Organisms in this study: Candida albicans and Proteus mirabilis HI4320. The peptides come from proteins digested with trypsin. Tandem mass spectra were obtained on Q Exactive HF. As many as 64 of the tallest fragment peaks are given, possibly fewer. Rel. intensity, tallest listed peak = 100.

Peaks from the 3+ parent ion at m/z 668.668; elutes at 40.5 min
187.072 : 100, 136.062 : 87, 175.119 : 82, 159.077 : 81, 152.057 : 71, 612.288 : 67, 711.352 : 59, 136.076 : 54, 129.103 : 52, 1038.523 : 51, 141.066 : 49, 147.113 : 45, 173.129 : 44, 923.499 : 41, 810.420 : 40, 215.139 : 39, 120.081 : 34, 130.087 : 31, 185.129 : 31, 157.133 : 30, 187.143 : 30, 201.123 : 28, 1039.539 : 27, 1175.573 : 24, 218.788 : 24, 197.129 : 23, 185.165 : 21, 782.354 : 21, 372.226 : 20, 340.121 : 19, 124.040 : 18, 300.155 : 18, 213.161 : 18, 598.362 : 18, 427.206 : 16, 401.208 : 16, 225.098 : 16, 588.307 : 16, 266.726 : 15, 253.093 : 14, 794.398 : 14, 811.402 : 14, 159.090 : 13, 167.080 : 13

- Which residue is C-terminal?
  R = arginine.

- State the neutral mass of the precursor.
  Take the m/z, subtract 1.00728, multiply what remains by 3, and you get 2002.982 Da.

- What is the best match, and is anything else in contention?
  GELTVNQSHDIVVNAHDR (confidence 99%)

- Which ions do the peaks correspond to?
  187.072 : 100 b(2), 136.062 : 87 unassigned, 175.119 : 82 y(1), 159.077 : 81 a(2), 152.057 : 71 unassigned, 612.288 : 67 y(5), 711.352 : 59 y(6), 136.076 : 54 unassigned, 129.103 : 52 unassigned, 1038.523 : 51 y(9), 141.066 : 49 unassigned, 147.113 : 45 unassigned, 173.129 : 44 TV-CO internal, 923.499 : 41 y(8), 810.420 : 40 y(7), 215.139 : 39 LT internal, 120.081 : 34 unassigned, 130.087 : 31 unassigned, 185.129 : 31 unassigned, 157.133 : 30 unassigned, 187.143 : 30 LT-CO internal, 201.123 : 28 TV internal, 1039.539 : 27 unassigned, 1175.573 : 24 y(10), 218.788 : 24 unassigned, 197.129 : 23 LT-H2O internal, 185.165 : 21 IV-CO internal, 782.354 : 21 unassigned, 372.226 : 20 unassigned, 340.121 : 19 unassigned, 124.040 : 18 unassigned, 300.155 : 18 b(3), 213.161 : 18 IV internal, 598.362 : 18 unassigned, 427.206 : 16 y(3), 401.208 : 16 b(4), 225.098 : 16 SH internal, 588.307 : 16 y(10)²⁺, 266.726 : 15 unassigned, 253.093 : 14 HD internal, 794.398 : 14 unassigned, 811.402 : 14 b(8)-H2O, 159.090 : 13 unassigned, 167.080 : 13 unassigned